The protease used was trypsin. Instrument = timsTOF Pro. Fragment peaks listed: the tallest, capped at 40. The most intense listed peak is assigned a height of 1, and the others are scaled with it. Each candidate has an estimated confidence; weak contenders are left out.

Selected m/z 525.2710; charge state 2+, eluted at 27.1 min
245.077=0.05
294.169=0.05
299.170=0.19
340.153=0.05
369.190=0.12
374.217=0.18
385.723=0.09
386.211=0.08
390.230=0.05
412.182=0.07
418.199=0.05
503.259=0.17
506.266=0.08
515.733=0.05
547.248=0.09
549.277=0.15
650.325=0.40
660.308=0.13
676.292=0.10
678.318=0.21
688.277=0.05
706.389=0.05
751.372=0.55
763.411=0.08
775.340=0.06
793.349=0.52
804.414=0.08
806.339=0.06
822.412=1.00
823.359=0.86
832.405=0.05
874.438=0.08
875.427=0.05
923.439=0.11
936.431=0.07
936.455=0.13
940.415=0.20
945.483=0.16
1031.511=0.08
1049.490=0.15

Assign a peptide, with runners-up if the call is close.
NLATFEAQR
Confidence: very high, 99%

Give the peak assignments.
299.170 = b3; 374.217 = y3; 503.259 = y4; 650.325 = y5; 751.372 = y6; 804.414 = y7-H2O; 822.412 = y7; 875.427 = b8

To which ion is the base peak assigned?
m/z 822.412 represents y7, namely the last 7 residues (ATFEAQR), charge 1+.